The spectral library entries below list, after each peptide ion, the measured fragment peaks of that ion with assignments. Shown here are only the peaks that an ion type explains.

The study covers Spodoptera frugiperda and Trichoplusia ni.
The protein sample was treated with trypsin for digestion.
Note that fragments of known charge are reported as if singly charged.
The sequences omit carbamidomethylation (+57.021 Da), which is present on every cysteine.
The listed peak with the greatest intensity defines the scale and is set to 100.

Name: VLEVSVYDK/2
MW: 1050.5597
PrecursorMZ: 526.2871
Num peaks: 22
129.102 9 y1-H2O
130.086 2 y1-NH3
136.076 9 imm(Y)
147.113 13 y1
185.165 61 a2
187.110 1 internal VS
213.160 32 b2
215.138 14 internal LE-CO
243.135 6 internal LE
244.130 5 y2-H2O
262.140 47 y2
298.140 2 internal EVS-H2O
316.151 2 internal EVS
342.201 10 b3
415.217 5 internal EVSV
425.203 27 y3
524.270 5 y4
611.303 32 y5
710.373 35 y6
821.409 15 y7-H2O
839.416 100 y7
952.499 34 y8
Confidence: confident, 99%